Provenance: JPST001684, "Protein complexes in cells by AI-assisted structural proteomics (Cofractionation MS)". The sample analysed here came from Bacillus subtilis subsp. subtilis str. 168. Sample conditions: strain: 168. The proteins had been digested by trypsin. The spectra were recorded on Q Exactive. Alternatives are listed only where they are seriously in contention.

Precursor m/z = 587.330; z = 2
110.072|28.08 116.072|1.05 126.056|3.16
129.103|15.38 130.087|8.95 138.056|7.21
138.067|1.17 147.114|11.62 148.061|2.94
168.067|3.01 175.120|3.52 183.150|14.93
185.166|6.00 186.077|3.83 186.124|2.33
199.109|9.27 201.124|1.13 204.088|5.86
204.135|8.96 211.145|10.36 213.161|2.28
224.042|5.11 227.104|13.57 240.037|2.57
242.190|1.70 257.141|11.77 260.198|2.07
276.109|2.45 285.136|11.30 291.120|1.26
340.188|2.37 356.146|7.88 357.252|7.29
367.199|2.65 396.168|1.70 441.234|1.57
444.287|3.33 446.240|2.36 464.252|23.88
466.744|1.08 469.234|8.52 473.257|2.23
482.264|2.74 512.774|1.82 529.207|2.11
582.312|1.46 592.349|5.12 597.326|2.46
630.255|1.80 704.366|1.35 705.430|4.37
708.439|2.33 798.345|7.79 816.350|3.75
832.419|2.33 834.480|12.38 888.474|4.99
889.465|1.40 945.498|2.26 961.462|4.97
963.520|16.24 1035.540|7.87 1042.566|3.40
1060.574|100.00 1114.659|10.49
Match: LPEELKPYGK (prob. 0.99)
Formula: C55H88N12O16; Monoisotopic mass: 1172.6441 Da; Explained intensity: 63%; Residues the ladder does not order: none
Ion assignments: 129.103 = y1-H2O, 130.087 = y1-NH3, 147.114 = y1, 183.150 = a2, 186.124 = y2-H2O, 199.109 = int(PE-CO), 204.135 = y2, 211.145 = b2, 227.104 = int(PE), 242.190 = int(LK), 340.188 = b3, 356.146 = int(PEE), 367.199 = y3, 441.234 = a4, 446.240 = y4-H2O, 464.252 = y4, 469.234 = b4, 473.257 = y8-H2O++, 482.264 = y8++, 582.312 = b5, 592.349 = y5, 597.326 = int(PEELK), 705.430 = y6, 834.480 = y7, 963.520 = y8, 1042.566 = y9-H2O, 1060.574 = y9